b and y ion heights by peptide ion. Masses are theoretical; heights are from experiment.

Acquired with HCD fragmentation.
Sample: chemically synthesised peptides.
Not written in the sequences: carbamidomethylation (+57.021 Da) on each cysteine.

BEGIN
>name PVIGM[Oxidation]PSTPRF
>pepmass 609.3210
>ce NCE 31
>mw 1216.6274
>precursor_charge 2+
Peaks
1120.582[8] "y10+"
1021.514[52] "y9+"
908.429[52] "y8+"
851.408[11] "y7+"
799.402[2] "b8+"
704.373[100] "y6+"
607.320[6] "y5+"
560.795[1] "y10++"
520.288[2] "y4+"
514.269[15] "b5+"
511.260[8] "y9++"
426.208[4] "y7++"
419.240[11] "y3+"
367.234[14] "b4+"
352.690[4] "y6++"
310.213[21] "b3+"
197.128[93] "b2+"
END

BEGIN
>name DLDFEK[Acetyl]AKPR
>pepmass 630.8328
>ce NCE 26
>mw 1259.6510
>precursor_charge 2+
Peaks
1086.547[2] "b9+"
1032.547[72] "y8+"
989.494[2] "b8+"
917.520[35] "y7+"
861.399[17] "b7+"
790.362[15] "b6+"
770.452[48] "y6+"
641.409[47] "y5+"
620.256[13] "b5+"
573.319[57] "y9++"
516.777[85] "y8++"
491.214[7] "b4+"
471.304[41] "y4+"
459.264[100] "y7++"
400.267[30] "y3+"
385.730[5] "y6++"
344.145[43] "b3+"
321.208[3] "y5++"
272.172[75] "y2+"
229.118[38] "b2+"
175.119[6] "y1+"
END

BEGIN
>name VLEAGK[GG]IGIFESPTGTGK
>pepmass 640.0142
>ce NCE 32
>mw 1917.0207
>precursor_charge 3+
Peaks
1206.636[40] "y12+"
1093.552[100] "y11+"
1036.531[15] "y10+"
995.588[7] "b9+"
923.447[82] "y9+"
882.504[6] "b8+"
853.441[8] "y16++"
788.920[6] "y15++"
776.378[50] "y8+"
753.402[6] "y14++"
724.891[4] "y13++"
712.399[5] "b6+"
647.336[72] "y7+"
560.304[85] "y6+"
463.251[8] "y5+"
413.239[22] "b4+"
362.203[18] "y4+"
342.202[14] "b3+"
305.182[11] "y3+"
280.656[7] "y6++"
213.160[56] "b2+"
204.134[12] "y2+"
147.113[8] "y1+"
END

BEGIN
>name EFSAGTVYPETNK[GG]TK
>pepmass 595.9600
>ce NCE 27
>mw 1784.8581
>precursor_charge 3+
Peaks
1193.616[3] "y9+"
1094.548[17] "y8+"
931.484[100] "y7+"
834.432[11] "y6+"
755.381[6] "y13++"
711.865[2] "y12++"
705.389[20] "y5+"
692.325[5] "b7+"
676.346[9] "y11++"
604.341[7] "y4+"
593.257[4] "b6+"
547.777[24] "y8++"
490.298[3] "y3+"
466.246[65] "y7++"
277.118[4] "b2+"
248.160[3] "y2+"
147.113[4] "y1+"
END

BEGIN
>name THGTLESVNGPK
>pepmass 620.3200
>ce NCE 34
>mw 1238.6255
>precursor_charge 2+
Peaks
1001.526[100] "y10+"
996.474[2] "b10+"
944.505[16] "y9+"
939.453[1] "b9+"
843.457[13] "y8+"
825.410[1] "b8+"
730.373[13] "y7+"
726.342[2] "b7+"
639.310[3] "b6+"
601.330[14] "y6+"
569.796[38] "y11++"
514.298[5] "y5+"
510.267[3] "b5+"
415.230[18] "y4+"
397.183[7] "b4+"
301.187[16] "y3+"
296.135[14] "b3+"
244.166[10] "y2+"
239.114[93] "b2+"
147.113[1] "y1+"
END